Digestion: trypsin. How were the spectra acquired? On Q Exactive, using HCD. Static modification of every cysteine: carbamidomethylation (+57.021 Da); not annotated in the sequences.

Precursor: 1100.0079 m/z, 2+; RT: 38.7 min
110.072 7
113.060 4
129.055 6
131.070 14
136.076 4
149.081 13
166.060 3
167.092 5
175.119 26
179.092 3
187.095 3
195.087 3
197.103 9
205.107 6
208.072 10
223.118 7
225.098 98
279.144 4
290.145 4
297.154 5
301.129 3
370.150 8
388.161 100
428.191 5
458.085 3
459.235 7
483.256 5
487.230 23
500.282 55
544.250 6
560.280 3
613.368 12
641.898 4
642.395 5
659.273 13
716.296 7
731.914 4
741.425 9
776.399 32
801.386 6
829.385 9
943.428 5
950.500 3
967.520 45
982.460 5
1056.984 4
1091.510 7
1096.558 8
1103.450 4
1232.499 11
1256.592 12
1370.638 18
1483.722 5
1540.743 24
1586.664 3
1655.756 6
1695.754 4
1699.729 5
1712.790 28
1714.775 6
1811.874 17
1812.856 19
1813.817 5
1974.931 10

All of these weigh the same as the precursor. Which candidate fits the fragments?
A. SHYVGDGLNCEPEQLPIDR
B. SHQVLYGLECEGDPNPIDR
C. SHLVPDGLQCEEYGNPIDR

A - SHYVGDGLNCEPEQLPIDR.

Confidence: secure
Peak assignments: 175.119: y1 +R, 290.145: y2 +D, 500.282: y4 +PI, 613.368: y5 +L, 741.425: y6 +Q, 967.520: y8 +PE, 1096.558: y9 +E, 1256.592: y10 +C, 1370.638: y11 +N, 1483.722: y12 +L, 1540.743: y13 +G, 1655.756: y14 +D, 1712.790: y15 +G, 1811.874: y16 +V, 1974.931: y17 +Y, 225.098: b2 +SH, 388.161: b3 +Y, 487.230: b4 +V, 544.250: b5 +G, 659.273: b6 +D, 716.296: b7 +G, 829.385: b8 +L, 943.428: b9 +N, 1103.450: b10 +C, 1232.499: b11 +E, 1586.664: b14 +PEQ, 1699.729: b15 +L, 483.256: y4-17, 950.500: y8-17, 1695.754: y15-17, 370.150: b3-18, 197.103: a2, 459.235: a4, 801.386: a8, 1091.510: prec-17^2+, 301.129: int(HY), 110.072: Imm-H, 136.076: Imm-Y